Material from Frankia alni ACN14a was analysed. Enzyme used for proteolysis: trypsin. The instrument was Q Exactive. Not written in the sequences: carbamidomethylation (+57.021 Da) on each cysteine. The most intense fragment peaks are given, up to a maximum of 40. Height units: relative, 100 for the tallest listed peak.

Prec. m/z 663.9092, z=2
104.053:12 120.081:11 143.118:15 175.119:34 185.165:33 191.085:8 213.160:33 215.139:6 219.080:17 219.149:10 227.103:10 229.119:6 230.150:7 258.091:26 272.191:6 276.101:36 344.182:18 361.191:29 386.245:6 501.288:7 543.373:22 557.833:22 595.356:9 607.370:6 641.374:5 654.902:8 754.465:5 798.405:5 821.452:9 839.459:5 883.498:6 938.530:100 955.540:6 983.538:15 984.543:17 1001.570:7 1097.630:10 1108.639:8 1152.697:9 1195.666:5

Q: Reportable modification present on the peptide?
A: No reportable modification.

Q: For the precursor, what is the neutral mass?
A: Result 1325.804 Da; calc: (m/z − 1.00728) × 2.

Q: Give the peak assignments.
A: 175.12 y1; 185.17 a2; 213.16 b2; 386.25 y6²⁺; 501.29 y8²⁺; 543.37 y4; 557.83 y9²⁺; 607.37 y10²⁺; 641.37 y5-NH3; 654.90 p-H2O²⁺; 984.54 y8-NH3; 1001.57 y8; 1097.63 y9-NH3; 1152.70 b10

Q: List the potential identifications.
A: LVLTELDVLRR
P(correct): 0.99
Runners-up: none close
Another precursor seems to contribute: MSGIPVRLEPEV [z=2] - 219.08 b2; 276.10 b3; 344.18 y3; 938.53 y8; 983.54 b9; 1108.64 y10; 1195.67 y11